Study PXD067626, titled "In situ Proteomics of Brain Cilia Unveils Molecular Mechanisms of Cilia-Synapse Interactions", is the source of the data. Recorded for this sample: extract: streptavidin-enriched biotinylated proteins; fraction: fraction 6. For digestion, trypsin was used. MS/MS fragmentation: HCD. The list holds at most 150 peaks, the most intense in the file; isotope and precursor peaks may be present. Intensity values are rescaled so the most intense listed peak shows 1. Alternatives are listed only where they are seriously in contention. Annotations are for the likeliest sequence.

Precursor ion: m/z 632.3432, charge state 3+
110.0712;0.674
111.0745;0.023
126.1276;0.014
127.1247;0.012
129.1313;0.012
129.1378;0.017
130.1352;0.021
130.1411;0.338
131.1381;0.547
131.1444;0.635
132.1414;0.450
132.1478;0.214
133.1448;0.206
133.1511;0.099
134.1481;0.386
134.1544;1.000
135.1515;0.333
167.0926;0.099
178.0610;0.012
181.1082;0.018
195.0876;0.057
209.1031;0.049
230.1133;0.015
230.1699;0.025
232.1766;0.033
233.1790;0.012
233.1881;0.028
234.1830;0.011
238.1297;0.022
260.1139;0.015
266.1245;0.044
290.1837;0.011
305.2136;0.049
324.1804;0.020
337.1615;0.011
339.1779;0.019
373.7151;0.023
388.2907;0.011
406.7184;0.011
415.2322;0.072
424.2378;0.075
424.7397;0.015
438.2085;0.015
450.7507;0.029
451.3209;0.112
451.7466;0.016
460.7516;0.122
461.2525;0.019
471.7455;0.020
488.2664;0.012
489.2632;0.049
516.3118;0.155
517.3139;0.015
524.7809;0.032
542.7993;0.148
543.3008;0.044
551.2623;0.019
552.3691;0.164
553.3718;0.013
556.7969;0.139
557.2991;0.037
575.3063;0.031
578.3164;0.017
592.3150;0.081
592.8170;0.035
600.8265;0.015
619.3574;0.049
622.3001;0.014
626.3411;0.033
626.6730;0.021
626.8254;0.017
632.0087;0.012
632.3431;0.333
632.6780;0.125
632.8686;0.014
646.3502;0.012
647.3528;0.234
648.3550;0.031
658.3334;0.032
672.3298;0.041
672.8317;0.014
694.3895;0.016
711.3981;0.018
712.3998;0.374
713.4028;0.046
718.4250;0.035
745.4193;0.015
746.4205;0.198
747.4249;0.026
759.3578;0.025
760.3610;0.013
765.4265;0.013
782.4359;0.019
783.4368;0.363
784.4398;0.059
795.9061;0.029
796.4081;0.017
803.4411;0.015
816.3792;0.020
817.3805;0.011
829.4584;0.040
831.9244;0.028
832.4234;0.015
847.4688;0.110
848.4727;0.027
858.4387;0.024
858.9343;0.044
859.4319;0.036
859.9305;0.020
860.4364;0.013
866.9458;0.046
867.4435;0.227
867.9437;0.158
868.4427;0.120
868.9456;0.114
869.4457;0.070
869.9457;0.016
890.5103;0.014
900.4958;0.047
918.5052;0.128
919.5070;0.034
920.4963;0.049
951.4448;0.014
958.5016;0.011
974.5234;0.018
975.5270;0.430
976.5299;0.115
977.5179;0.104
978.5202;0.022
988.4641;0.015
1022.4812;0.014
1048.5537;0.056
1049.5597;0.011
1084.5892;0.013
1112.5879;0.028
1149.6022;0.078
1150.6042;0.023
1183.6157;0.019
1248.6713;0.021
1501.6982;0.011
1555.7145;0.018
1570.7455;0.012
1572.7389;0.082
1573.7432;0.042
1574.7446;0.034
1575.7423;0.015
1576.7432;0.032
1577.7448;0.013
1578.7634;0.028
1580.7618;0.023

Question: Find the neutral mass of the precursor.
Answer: M = (m/z − 1.00728) × 3 = 1894.008 Da.

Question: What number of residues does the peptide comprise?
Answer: It contains 12 residues.

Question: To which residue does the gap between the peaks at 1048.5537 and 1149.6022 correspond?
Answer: A gap of 101.0485 fits threonine (T), residue mass 101.0477.

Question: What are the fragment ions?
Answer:
tag reporter: 134.1544
immonium H: 110.0712
tag reporter: 131.1444
tag reporter: 131.1381
tag reporter: 132.1414
b(7)+: 975.5270
tag reporter: 134.1481
y(3)+: 712.3998
y(4)+: 783.4368
tag reporter: 130.1411
precursor+++: 632.3431
tag reporter: 135.1515
b(3)+: 647.3528
tag reporter: 132.1478
tag reporter: 133.1448
b(4)+: 746.4205
y(2)+: 552.3691
b(2)+: 516.3118
b(8)++: 556.7969
b(6)+: 918.5052
precursor+++ iso1: 632.6780
y(5)++: 460.7516
b(7)+ iso1: 976.5299
y(1)+: 451.3209
b(5)+: 847.4688
y(6)+: 977.5179
tag reporter: 133.1511
internal GH-CO: 167.0926
b(9)++: 592.3150
y(8)+: 1149.6022
y(4)+ iso1: 784.4398
internal GH: 195.0876
y(7)+: 1048.5537
internal HA: 209.1031
y(6)++: 489.2632
y(5)+: 920.4963
a(3)+: 619.3574
whole tag: 305.2136
b(6)-H2O+: 900.4958
y(3)+ iso1: 713.4028
internal AGH: 266.1245
b(10)++: 672.3298
b(5)-H2O+: 829.4584
b(8)++ iso1: 557.2991
b(9)++ iso1: 592.8170
a(4)+: 718.4250
b(6)+ iso1: 919.5070
precursor-H2O+++: 626.3411
y(7)++: 524.7809
y(8)++: 575.3063
b(3)+ iso1: 648.3550
b(8)+: 1112.5879
b(5)+ iso1: 848.4727
b(4)+ iso1: 747.4249
y(8)+ iso1: 1150.6042
immonium H iso1: 111.0745
y(6)+ iso1: 978.5202
y(9)+: 1248.6713
precursor-H2O+++ iso1: 626.6730
tag reporter: 130.1352
y(5)++ iso1: 461.2525
b(9)+: 1183.6157
internal HA-CO: 181.1082
tag reporter: 129.1378
y(5)-H2O++: 451.7466
y(3)-H2O+: 694.3895
internal TAG: 230.1133
b(2)+ iso1: 517.3139
a(6)+: 890.5103
tag reporter: 126.1276
b(10)++ iso1: 672.8317
y(2)+ iso1: 553.3718
y(4)-H2O+: 765.4265
a(8)+: 1084.5892
tag reporter: 129.1313
tag reporter: 127.1247
b(7)-NH3+: 958.5016
y(7)+ iso1: 1049.5597
internal AGHA: 337.1615

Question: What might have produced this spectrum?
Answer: [+304.2071]-PNMVTAGHAC[+57.0215]TK[+304.2071] (very high)